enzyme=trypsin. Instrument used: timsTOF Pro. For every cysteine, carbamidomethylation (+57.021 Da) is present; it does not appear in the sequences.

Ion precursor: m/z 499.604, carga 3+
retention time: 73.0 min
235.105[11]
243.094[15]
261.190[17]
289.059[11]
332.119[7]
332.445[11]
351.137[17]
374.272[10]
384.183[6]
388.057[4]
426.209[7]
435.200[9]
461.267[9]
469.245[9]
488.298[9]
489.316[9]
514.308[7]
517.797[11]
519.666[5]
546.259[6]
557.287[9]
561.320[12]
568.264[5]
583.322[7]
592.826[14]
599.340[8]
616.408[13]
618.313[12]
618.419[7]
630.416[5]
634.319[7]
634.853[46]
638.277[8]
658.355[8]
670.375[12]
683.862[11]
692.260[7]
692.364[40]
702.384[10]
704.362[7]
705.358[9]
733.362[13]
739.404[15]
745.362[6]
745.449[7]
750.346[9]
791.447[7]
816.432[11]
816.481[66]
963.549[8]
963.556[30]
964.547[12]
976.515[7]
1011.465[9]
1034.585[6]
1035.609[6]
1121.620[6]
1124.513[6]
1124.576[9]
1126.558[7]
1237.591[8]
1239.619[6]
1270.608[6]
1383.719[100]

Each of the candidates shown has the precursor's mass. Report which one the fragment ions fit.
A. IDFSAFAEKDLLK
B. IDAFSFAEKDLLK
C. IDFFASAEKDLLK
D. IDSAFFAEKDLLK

A, that is, IDFSAFAEKDLLK.

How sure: 99%
Fragment matches: y9++ 517.80, y10++ 561.32, y5+ 616.41, y11++ 634.85, y12-NH3++ 683.86, y12++ 692.36, y6+ 745.45, y7+ 816.48, y8+ 963.55, y9+ 1034.59, y10+ 1121.62, b10+ 1124.51, b11+ 1237.59, y12+ 1383.72